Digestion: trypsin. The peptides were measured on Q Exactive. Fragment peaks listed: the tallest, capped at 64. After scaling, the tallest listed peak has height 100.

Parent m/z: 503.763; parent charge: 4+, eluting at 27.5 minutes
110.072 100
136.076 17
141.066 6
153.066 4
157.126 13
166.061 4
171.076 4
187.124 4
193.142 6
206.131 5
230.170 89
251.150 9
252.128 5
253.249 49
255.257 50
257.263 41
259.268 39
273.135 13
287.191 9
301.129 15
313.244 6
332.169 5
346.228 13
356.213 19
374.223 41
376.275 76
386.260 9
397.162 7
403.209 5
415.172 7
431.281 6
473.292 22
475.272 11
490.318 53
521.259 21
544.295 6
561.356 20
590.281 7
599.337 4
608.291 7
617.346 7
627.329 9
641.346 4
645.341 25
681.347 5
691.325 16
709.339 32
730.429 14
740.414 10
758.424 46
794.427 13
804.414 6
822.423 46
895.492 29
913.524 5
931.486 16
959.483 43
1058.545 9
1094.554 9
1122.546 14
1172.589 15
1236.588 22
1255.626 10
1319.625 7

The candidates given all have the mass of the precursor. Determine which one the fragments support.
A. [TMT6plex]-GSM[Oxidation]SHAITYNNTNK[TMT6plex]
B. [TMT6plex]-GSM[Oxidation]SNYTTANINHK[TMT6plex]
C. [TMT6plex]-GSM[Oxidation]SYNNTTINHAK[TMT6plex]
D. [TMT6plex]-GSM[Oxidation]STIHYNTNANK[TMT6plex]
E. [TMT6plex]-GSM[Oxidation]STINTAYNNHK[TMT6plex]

(D)

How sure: 0.99
Peak labels: 376.275 y1, 490.318 y2, 561.356 y3, 287.191 b1, 374.223 b2, 521.259 b3, 608.291 b4, 709.339 b5, 822.423 b6, 959.483 b7, 1122.546 b8, 1236.588 b9, 473.292 y2-NH3, 356.213 b2-H2O, 544.295 b4-CH4SO, 590.281 b4-H2O, 645.341 b5-CH4SO, 691.325 b5-H2O, 758.424 b6-CH4SO, 804.414 b6-H2O, 1058.545 b8-CH4SO, 1172.589 b9-CH4SO, 1319.625 b10-H2O, 346.228 a2, 681.347 a5, 794.427 a6, 931.486 a7, 1094.554 a8, 251.150 IH internal, 273.135 HY-CO internal, 301.129 HY internal, 415.172 HYN internal, 110.072 immonium H, 136.076 immonium Y, 230.170 whole tag